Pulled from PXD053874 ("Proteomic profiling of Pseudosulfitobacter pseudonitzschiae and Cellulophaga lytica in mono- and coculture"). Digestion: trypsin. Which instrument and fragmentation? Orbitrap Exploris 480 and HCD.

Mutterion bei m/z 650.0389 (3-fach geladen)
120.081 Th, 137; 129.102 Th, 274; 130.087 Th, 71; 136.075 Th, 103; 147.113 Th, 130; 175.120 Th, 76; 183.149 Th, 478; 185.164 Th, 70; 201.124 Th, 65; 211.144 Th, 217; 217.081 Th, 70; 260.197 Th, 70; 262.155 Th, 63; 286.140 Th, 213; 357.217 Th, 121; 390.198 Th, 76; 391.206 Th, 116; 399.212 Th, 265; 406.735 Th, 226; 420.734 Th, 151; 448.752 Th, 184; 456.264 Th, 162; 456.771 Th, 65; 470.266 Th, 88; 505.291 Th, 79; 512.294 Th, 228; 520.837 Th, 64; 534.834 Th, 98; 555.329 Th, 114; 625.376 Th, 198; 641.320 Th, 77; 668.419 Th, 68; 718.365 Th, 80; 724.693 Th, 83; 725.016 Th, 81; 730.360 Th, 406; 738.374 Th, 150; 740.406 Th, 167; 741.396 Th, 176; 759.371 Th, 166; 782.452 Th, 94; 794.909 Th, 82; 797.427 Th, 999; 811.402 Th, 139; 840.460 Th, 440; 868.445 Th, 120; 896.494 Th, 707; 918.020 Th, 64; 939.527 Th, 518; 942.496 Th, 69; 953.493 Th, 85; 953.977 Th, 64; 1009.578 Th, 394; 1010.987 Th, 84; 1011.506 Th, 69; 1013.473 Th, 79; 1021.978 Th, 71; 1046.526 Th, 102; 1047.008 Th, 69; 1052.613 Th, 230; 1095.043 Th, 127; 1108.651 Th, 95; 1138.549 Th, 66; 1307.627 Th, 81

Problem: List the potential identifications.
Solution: LGDVGGKNVVIVGDILHSR, probability 0.99

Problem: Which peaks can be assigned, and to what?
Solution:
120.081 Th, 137 [unassigned]; 129.102 Th, 274 [unassigned]; 130.087 Th, 71 [unassigned]; 136.075 Th, 103 [unassigned]; 147.113 Th, 130 [unassigned]; 175.120 Th, 76 [y1]; 183.149 Th, 478 [unassigned]; 185.164 Th, 70 [unassigned]; 201.124 Th, 65 [unassigned]; 211.144 Th, 217 [unassigned]; 217.081 Th, 70 [unassigned]; 260.197 Th, 70 [unassigned]; 262.155 Th, 63 [y2]; 286.140 Th, 213 [b3]; 357.217 Th, 121 [unassigned]; 390.198 Th, 76 [unassigned]; 391.206 Th, 116 [unassigned]; 399.212 Th, 265 [y3]; 406.735 Th, 226 [unassigned]; 420.734 Th, 151 [b9^2]; 448.752 Th, 184 [y8^2]; 456.264 Th, 162 [unassigned]; 456.771 Th, 65 [unassigned]; 470.266 Th, 88 [b10^2]; 505.291 Th, 79 [y9^2]; 512.294 Th, 228 [y4]; 520.837 Th, 64 [unassigned]; 534.834 Th, 98 [unassigned]; 555.329 Th, 114 [unassigned]; 625.376 Th, 198 [y5]; 641.320 Th, 77 [unassigned]; 668.419 Th, 68 [unassigned]; 718.365 Th, 80 [unassigned]; 724.693 Th, 83 [unassigned]; 725.016 Th, 81 [unassigned]; 730.360 Th, 406 [unassigned]; 738.374 Th, 150 [unassigned]; 740.406 Th, 167 [y6]; 741.396 Th, 176 [b8]; 759.371 Th, 166 [unassigned]; 782.452 Th, 94 [y15^2]; 794.909 Th, 82 [unassigned]; 797.427 Th, 999 [y7]; 811.402 Th, 139 [unassigned]; 840.460 Th, 440 [b9]; 868.445 Th, 120 [unassigned]; 896.494 Th, 707 [y8]; 918.020 Th, 64 [y18^2]; 939.527 Th, 518 [b10]; 942.496 Th, 69 [unassigned]; 953.493 Th, 85 [unassigned]; 953.977 Th, 64 [unassigned]; 1009.578 Th, 394 [y9]; 1010.987 Th, 84 [unassigned]; 1011.506 Th, 69 [unassigned]; 1013.473 Th, 79 [unassigned]; 1021.978 Th, 71 [unassigned]; 1046.526 Th, 102 [unassigned]; 1047.008 Th, 69 [unassigned]; 1052.613 Th, 230 [b11]; 1095.043 Th, 127 [unassigned]; 1108.651 Th, 95 [y10]; 1138.549 Th, 66 [unassigned]; 1307.627 Th, 81 [unassigned]